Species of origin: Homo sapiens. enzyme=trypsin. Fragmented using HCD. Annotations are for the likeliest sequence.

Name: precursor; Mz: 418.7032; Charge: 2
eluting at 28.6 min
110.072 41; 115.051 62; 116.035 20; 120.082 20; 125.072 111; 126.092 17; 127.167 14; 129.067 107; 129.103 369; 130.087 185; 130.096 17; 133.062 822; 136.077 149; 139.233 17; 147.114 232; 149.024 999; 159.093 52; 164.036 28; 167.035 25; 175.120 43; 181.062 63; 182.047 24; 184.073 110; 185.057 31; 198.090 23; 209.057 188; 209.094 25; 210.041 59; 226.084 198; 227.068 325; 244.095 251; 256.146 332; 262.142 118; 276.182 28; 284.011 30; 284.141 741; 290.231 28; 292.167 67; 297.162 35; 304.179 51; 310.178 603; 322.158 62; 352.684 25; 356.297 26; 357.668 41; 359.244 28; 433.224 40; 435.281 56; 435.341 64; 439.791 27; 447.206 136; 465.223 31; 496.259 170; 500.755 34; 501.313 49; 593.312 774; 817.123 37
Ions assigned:
y4	593.31
y2	310.18
y1-18	129.10
b2-17	227.07
b2	244.10
y1	147.11
b2-18	226.08
y1-17	130.09
y3	496.26
imm Y	136.08
internal PWY	447.21
y2-18	292.17
imm W	159.09
y4^2+	297.16
Best hit: DQPWYK
Certainty: 0.95
Other possibilities: none close
PTMs: none
Monoisotopic mass: 835.3865 Da
Explained intensity: 43%
Backbone bonds with an ion: 4 of 5
Organism: Homo sapiens
Measured neutral mass: 835.392 Da